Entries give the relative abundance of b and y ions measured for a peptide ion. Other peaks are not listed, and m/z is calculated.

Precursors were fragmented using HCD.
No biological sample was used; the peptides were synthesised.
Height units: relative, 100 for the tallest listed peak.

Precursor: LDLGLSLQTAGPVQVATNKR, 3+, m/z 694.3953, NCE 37
175.119 28 y1
229.118 100 b2
295.174 3 y5(2+)
303.214 7 y2
342.202 41 b3
344.709 2 y6(2+)
399.224 29 b4
408.738 4 y7(2+)
417.257 11 y3
458.272 3 y8(2+)
506.799 16 y9(2+)
512.308 4 b5
518.305 26 y4
535.309 24 y10(2+)
570.828 10 y11(2+)
589.342 61 y5
599.340 6 b6
621.352 13 y12(2+)
685.381 8 y13(2+)
688.410 47 y6
712.424 2 b7
741.923 5 y14(2+)
785.439 6 y15(2+)
816.469 52 y7
870.492 4 y17(2+)
915.537 11 y8
1012.590 42 y9
1069.611 73 y10
1140.648 35 y11
1241.696 34 y12
1369.755 9 y13
1482.839 1 y14
1569.871 2 y15

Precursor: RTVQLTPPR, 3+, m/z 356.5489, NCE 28
175.119 33 y1
185.116 9 y3(2+)
235.640 2 y4(2+)
243.145 10 b4(2+)
258.156 6 b2
272.172 14 y2
299.687 1 b5(2+)
350.211 14 b6(2+)
357.224 40 b3
369.224 100 y3
470.272 30 y4
485.283 66 b4
583.356 10 y5
598.367 36 b5
699.415 2 b6

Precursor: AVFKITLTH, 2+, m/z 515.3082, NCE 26
156.077 77 y1
171.113 26 b2
257.124 17 y2
318.181 8 b3
356.721 8 y6(2+)
370.208 8 y3
430.255 100 y7(2+)
446.276 6 b4
471.256 24 y4
479.790 14 y8(2+)
559.360 14 b5
584.340 49 y5
660.408 10 b6
712.435 28 y6
773.492 8 b7
859.504 52 y7
874.540 23 b8

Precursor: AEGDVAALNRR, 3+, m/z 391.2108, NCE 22
175.119 1 y1
201.087 11 b2
258.108 1 b3
315.196 1 y5(2+)
350.714 4 y6(2+)
400.248 11 y7(2+)
457.762 3 y8(2+)
486.273 100 y9(2+)
550.794 23 y10(2+)

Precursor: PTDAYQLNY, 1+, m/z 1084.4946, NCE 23
199.108 1 b2
296.124 4 y2
314.135 7 b3
385.172 15 b4
409.208 3 y3
537.267 23 y4
548.235 29 b5
676.294 78 b6
700.330 12 y5
771.367 16 y6
789.378 100 b7
886.394 17 y7
903.421 50 b8
987.442 1 y8

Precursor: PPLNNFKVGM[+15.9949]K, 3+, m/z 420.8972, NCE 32
147.113 44 y1
195.113 4 b2
294.148 17 y2
308.197 18 b3
351.170 80 y3
363.204 9 y6(2+)
420.226 12 y7(2+)
422.240 40 b4
450.238 100 y4
455.761 3 b8(2+)
477.247 40 y8(2+)
484.272 13 b9(2+)
533.789 44 y9(2+)
536.283 70 b5
578.333 53 y5
582.316 87 y10(2+)
683.351 30 b6
725.401 26 y6
811.446 17 b7
839.444 27 y7
953.487 77 y8
1066.571 20 y9

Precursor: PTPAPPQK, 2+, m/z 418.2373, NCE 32
147.113 9 y1
199.108 23 b2
235.142 4 y4(2+)
275.171 2 y2
319.187 30 y6(2+)
367.198 2 b4
369.711 2 y7(2+)
372.224 11 y3
469.277 100 y4
540.314 11 y5
637.367 45 y6
738.414 5 y7

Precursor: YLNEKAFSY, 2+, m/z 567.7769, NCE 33
182.081 100 y1
269.113 75 y2
277.155 61 b2
391.198 17 b3
477.240 2 b8(2+)
487.219 3 y4
520.240 13 b4
615.314 48 y5
648.335 5 b5
719.372 22 b6
744.356 24 y6
858.399 89 y7
866.441 13 b7
953.473 9 b8
971.483 21 y8

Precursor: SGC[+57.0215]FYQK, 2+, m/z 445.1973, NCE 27
145.061 52 b2
147.113 45 y1
275.171 27 y2
305.091 50 b3
373.171 53 y5(2+)
401.681 8 y6(2+)
438.235 53 y3
452.160 9 b4
585.303 100 y4
615.223 7 b5
743.282 2 b6
745.334 73 y5
802.355 52 y6

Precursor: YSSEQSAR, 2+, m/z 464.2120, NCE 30
175.119 17 y1
251.103 18 b2
333.188 14 y3
461.247 16 y4
590.289 12 y5
677.321 100 y6
764.353 78 y7

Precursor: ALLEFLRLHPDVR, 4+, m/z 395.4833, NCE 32
175.119 21 y1
185.128 12 b2
243.637 30 y4(2+)
274.187 87 y2
368.709 1 y6(2+)
384.893 5 y9(3+)
389.214 19 y3
427.907 2 y10(3+)
446.759 6 y7(2+)
465.602 9 y11(3+)
486.267 51 y4
503.296 16 y12(3+)
503.301 16 y8(2+)
576.835 94 y9(2+)
623.326 8 y5
641.357 100 y10(2+)
697.899 18 y11(2+)
736.410 8 y6
843.509 1 b7
892.511 1 y7

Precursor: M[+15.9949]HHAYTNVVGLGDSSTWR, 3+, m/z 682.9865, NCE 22
175.119 4 y1
285.102 1 b2
361.198 2 y2
436.179 35 b7(2+)
461.225 5 y8(2+)
462.246 3 y3
485.714 100 b8(2+)
489.736 8 y9(2+)
535.248 32 b9(2+)
539.270 15 y10(2+)
549.278 8 y4
563.759 64 b10(2+)
620.301 18 b11(2+)
636.310 12 y5
648.811 8 b12(2+)
706.325 5 b13(2+)
749.841 1 b14(2+)
751.337 19 y6
793.357 1 b15(2+)
808.358 72 y7
871.352 11 b7
921.442 11 y8
970.420 24 b8
978.464 75 y9
1069.488 8 b9
1077.532 17 y10
1126.510 9 b10